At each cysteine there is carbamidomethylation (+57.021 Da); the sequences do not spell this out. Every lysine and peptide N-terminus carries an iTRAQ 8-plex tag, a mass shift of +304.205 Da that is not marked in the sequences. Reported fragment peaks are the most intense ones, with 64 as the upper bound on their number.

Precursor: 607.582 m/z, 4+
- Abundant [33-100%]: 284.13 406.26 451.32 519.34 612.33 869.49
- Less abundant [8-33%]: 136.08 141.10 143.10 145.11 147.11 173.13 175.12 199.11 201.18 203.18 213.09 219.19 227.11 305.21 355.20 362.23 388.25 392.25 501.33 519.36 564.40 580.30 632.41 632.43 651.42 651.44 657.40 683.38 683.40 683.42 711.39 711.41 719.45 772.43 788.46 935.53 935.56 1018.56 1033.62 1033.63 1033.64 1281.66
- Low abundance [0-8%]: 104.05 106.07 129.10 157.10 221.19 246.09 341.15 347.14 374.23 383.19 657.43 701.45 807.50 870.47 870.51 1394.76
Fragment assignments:
mz,ion
451.32,y1
564.40,y2
651.44,y3
1033.62,y7
406.26,b1
519.34,b2
632.43,b3
719.45,b4
935.53,b6
1281.66,b9
1394.76,b10
501.33,b2-18
701.45,b4-18
1018.56,b7-18
347.14,internal TMN
383.19,internal PEGV
104.05,imm(M)
305.21,cleaved tag
Suggested sequence: TILSSETMNIPEGVSIK
Chance of being right: 99%
Other candidates: none close
Mods: only the fixed ones; Molecular formula: C92[13C]14H183N25[15N]2O34S; Explained intensity: 35%; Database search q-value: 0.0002; Neutral mass: 2426.299 Da

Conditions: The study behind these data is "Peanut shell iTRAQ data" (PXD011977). The analysed material came from Arachis hypogaea. Experimental condition: run type: fraction series; material: shell; extract: high-pH reversed-phase peptide fraction; itraq channels: mixed treatment conditions. The enzyme used for digestion was trypsin. MS used: TripleTOF 5600.